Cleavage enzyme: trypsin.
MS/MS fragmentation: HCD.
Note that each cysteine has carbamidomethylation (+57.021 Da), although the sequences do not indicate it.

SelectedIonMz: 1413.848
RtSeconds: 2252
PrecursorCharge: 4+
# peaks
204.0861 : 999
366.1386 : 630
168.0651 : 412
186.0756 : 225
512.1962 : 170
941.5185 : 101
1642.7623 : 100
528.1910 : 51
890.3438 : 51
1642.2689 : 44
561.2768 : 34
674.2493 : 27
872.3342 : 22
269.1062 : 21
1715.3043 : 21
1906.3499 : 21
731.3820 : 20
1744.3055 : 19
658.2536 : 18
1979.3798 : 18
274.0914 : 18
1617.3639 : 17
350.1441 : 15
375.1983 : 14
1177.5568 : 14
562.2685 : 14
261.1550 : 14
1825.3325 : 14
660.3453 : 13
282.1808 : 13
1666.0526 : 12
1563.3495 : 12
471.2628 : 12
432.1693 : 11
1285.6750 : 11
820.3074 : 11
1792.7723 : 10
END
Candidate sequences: unidentified